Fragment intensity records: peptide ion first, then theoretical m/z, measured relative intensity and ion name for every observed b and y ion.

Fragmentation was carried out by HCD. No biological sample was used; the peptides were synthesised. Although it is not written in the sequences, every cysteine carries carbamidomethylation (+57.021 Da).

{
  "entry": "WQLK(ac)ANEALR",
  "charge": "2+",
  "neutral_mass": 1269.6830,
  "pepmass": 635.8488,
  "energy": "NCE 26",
  "peaks": {"175.119": [6, "y1"],"288.203": [3, "y2"],"315.145": [57, "b2"],"359.240": [6, "y3"],"422.238": [3, "y7^2+"],"428.229": [12, "b3"],"478.780": [11, "y8^2+"],"488.283": [4, "y4"],"542.809": [9, "y9^2+"],"598.335": [7, "b4"],"602.326": [17, "y5"],"669.372": [3, "b5"],"673.363": [44, "y6"],"843.468": [42, "y7"],"956.552": [100, "y8"],"1084.611": [7, "y9"]}
}

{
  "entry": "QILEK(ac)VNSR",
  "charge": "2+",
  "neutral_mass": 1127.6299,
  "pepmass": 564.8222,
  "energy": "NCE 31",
  "peaks": {"175.119": [4, "y1"],"242.150": [13, "b2"],"262.151": [6, "y2"],"323.188": [3, "y5^2+"],"355.234": [3, "b3"],"376.194": [23, "y3"],"387.709": [3, "y6^2+"],"444.251": [11, "y7^2+"],"475.262": [33, "y4"],"484.277": [1, "b4"],"645.368": [46, "y5"],"774.410": [62, "y6"],"887.495": [100, "y7"],"1000.579": [6, "y8"]}
}

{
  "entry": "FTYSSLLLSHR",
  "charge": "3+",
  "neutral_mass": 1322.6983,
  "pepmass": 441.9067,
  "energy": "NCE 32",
  "peaks": {"156.593": [2, "y2^2+"],"175.119": [29, "y1"],"200.109": [3, "y3^2+"],"249.123": [15, "b2"],"256.651": [5, "y4^2+"],"312.178": [14, "y2"],"313.193": [6, "y5^2+"],"369.735": [3, "y6^2+"],"399.210": [74, "y3"],"412.187": [1, "b3"],"413.251": [6, "y7^2+"],"456.767": [10, "y8^2+"],"512.294": [100, "y4"],"538.298": [7, "y9^2+"],"588.822": [2, "y10^2+"],"625.378": [72, "y5"],"738.462": [20, "y6"],"825.494": [31, "y7"],"912.526": [46, "y8"],"1075.589": [1, "y9"]}
}

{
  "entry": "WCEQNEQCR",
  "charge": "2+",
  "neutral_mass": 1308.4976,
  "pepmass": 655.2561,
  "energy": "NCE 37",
  "peaks": {"175.119": [23, "y1"],"335.150": [22, "y2"],"347.117": [14, "b2"],"463.208": [36, "y3"],"476.160": [6, "b3"],"592.251": [26, "y4"],"706.294": [56, "y5"],"834.352": [53, "y6"],"963.395": [100, "y7"],"1123.426": [81, "y8"]}
}

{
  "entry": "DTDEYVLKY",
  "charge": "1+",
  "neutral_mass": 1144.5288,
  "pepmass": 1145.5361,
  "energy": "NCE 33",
  "peaks": {"217.082": [15, "b2"],"310.176": [32, "y2"],"332.109": [30, "b3"],"423.260": [16, "y3"],"461.151": [100, "b4"],"522.329": [7, "y4"],"624.215": [68, "b5"],"685.392": [4, "y5"],"723.283": [25, "b6"],"814.435": [1, "y6"],"836.367": [4, "b7"]}
}